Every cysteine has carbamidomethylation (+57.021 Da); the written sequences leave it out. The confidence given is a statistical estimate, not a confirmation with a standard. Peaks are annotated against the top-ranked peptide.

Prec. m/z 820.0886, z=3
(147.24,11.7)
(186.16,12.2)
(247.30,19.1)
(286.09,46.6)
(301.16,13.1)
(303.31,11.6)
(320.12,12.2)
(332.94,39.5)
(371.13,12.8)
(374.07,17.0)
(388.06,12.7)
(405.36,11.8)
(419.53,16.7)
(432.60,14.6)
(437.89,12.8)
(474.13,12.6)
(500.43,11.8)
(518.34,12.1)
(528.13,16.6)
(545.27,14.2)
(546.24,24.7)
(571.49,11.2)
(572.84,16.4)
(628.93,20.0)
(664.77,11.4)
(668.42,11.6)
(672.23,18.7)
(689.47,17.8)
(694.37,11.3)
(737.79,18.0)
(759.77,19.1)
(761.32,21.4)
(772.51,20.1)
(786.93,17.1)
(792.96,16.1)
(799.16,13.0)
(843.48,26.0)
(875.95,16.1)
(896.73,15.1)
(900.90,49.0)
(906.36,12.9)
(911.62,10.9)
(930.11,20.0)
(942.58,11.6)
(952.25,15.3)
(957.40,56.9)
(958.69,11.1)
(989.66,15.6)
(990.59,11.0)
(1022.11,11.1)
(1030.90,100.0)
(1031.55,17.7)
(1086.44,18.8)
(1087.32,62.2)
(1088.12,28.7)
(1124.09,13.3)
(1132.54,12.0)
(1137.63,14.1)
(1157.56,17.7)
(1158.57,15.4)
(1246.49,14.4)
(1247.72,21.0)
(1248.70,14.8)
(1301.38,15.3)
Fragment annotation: 286.09: b3, 303.31: y2, 374.07: y3, 546.24: b5, 628.93: y11++, 664.77: y12++, 792.96: b15++, 900.90: y16++, 957.40: y17++, 1030.90: y18++, 1086.44: y9, 1087.32: y19++, 1157.56: y10, 1158.57: y10 isotope
Candidates:
1) ADVIFLDLEDAVAPDDKEQARK, probability 99%
PTMs: none
Chemical formula: C107H172N28O38
Monoisotopic mass: 2457.2387 Da
Error: +2.1 ppm
Explained intensity: 37%
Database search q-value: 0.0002
Protein match: CoA ester lyase (mclA, P71503)
Taxon: Methylorubrum extorquens
Neutral mass: 2457.244 Da
Residues whose order the peaks leave open: A1-V3, D7-D10, P14-D15, D16-Q19, R21-K22

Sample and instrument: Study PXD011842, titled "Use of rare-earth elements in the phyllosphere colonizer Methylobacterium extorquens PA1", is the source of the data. Source species: Methylorubrum extorquens PA1. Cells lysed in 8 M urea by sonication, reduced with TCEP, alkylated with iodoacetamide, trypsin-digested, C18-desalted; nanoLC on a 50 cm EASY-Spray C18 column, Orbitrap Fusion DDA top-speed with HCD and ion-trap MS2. Conditions of this sample: strain: PA1; material: bacterial cells. Peptides were generated by digestion with trypsin. Spectra were acquired by HCD fragmentation; the instrument was Orbitrap Fusion. The fragment scans are low resolution (about ±0.5 m/z).